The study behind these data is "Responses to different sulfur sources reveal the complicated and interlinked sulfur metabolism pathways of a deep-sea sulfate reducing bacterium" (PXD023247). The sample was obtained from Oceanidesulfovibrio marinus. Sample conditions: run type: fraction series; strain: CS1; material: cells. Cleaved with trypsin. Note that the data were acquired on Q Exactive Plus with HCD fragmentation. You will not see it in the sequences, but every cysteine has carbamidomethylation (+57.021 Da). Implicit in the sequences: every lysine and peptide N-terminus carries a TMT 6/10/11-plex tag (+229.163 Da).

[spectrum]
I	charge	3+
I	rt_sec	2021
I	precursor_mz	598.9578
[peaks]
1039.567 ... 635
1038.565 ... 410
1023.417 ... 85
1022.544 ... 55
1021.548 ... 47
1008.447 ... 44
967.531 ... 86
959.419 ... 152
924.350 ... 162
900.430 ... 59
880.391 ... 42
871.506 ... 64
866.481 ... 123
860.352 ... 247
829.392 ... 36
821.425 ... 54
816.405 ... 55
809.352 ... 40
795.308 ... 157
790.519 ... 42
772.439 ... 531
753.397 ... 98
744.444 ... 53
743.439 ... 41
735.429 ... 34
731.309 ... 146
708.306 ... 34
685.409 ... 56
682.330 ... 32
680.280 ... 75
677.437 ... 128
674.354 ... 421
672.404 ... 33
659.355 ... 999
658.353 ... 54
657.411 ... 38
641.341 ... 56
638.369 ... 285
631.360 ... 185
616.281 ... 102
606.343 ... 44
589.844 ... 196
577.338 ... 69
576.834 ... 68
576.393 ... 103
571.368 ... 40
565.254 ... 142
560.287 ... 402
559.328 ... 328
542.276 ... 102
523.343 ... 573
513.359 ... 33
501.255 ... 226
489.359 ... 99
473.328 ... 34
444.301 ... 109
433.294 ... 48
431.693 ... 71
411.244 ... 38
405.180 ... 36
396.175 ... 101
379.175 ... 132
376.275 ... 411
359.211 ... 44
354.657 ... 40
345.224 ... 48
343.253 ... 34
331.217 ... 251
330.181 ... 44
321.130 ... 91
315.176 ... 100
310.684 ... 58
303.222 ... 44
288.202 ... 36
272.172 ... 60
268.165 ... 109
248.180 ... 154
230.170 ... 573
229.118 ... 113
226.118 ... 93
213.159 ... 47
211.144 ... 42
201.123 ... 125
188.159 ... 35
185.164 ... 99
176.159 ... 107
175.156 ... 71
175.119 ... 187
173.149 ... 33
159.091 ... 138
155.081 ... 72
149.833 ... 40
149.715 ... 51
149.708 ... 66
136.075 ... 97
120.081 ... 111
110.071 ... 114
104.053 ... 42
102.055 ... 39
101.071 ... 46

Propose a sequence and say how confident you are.
EGGSVIVEDDWGM(+15.99)R
Certainty: 0.99

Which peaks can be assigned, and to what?
- 175.12: y1
- 379.18: y3
- 565.25: y4
- 680.28: y5
- 795.31: y6
- 924.35: y7
- 1023.42: y8
- 359.21: b1
- 560.29: b4
- 659.36: b5
- 772.44: b6
- 871.51: b7
- 315.18: y3-CH4SO
- 501.26: y4-CH4SO
- 616.28: y5-CH4SO
- 731.31: y6-CH4SO
- 860.35: y7-CH4SO
- 959.42: y8-CH4SO
- 542.28: b4-H2O
- 641.34: b5-H2O
- 331.22: a1
- 631.36: a5
- 744.44: a6
- 102.06: immonium E
- 104.05: immonium M
- 159.09: immonium W
- 230.17: tag ion

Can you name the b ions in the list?
b1, b4, b5, b6 and b7.

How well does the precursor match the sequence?
The calculated value is m/z 598.9558, and the resulting error is +3.3 ppm.

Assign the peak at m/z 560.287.
The m/z 560.287 peak is b4, meaning the first 4 residues (EGGS), charge 1+.

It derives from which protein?
Small ribosomal subunit protein bS6 (rpsF, A0A6P1ZKC4), residues 33 to 46.